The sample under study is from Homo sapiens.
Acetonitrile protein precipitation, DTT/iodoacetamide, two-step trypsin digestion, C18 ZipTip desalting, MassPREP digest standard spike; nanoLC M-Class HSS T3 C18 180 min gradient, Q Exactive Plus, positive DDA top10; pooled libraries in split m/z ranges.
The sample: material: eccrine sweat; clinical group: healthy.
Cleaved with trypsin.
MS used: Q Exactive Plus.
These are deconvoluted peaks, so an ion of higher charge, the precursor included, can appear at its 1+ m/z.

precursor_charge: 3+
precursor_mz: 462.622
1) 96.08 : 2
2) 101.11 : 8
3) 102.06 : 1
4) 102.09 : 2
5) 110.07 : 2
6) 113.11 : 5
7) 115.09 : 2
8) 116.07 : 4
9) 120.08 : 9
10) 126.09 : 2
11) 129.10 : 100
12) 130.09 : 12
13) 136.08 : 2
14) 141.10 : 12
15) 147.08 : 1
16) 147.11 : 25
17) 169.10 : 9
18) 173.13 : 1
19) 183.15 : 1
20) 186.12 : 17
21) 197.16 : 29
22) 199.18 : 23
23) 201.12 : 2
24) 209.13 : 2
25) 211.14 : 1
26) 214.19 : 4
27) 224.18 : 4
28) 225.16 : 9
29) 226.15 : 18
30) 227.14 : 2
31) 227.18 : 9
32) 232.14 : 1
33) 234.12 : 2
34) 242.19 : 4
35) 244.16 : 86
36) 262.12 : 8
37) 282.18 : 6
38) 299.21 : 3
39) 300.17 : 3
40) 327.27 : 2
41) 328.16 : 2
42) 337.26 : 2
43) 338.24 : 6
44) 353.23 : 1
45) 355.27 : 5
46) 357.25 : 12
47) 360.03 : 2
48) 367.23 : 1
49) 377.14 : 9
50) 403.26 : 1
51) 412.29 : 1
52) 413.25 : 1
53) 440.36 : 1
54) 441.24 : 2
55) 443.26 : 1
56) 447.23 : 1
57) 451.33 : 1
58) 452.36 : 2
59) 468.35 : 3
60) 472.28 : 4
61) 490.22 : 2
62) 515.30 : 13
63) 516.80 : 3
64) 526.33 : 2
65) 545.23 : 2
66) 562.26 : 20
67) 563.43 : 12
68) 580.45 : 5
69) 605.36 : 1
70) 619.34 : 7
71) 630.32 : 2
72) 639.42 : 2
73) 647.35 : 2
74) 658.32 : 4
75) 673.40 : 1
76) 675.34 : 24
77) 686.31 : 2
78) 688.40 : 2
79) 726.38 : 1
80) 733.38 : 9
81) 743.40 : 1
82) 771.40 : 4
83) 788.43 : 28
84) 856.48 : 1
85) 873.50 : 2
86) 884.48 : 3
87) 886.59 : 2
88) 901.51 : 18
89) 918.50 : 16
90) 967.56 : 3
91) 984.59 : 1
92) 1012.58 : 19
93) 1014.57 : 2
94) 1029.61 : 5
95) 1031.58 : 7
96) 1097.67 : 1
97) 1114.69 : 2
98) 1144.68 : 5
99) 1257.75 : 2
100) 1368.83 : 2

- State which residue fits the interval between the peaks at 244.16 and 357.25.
  It works out to 113.09, which fits leucine or isoleucine (L/I) (residue mass 113.08).

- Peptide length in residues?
  Residues: 11.

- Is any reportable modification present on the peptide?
  Yes, as follows: carbamidomethylation on K5.

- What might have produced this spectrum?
  KIIIK[Carbamidomethyl]NFDIPK (fairly confident)

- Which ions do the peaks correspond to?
  101.11 (a1), 120.08 (immonium F), 129.10 (y1-18), 130.09 (y1-17), 147.11 (y1), 214.19 (a2), 224.18 (b2-18), 225.16 (b2-17), 226.15 (y2-18), 227.14 (y2-17), 242.19 (b2), 244.16 (y2), 327.27 (a3), 337.26 (b3-18), 338.24 (b3-17), 355.27 (b3), 357.25 (y3), 377.14 (internal NFD), 412.29 (internal IIK[Carbamidomethyl]), 413.25 (internal IK[Carbamidomethyl]N), 440.36 (a4), 447.23 (internal K[Carbamidomethyl]NF), 451.33 (b4-17), 468.35 (b4), 472.28 (y4), 515.30 (b8(2+)), 526.33 (internal IIK[Carbamidomethyl]N), 562.26 (internal K[Carbamidomethyl]NFD), 619.34 (y5), 733.38 (y6), 918.50 (y7), 1012.58 (b8-17), 1029.61 (b8), 1031.58 (y8), 1144.68 (y9), 1257.75 (y10)

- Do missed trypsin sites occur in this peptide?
  1 in total, after K1.

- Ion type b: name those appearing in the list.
  b2, b3, b4 and b8.

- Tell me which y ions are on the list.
  y1, y2, y3, y4, y5, y6, y7, y8, y9 and y10.

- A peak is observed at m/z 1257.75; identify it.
  The signal at m/z 1257.75 corresponds to y10, namely the last 10 residues (IIIKNFDIPK), charge 1+.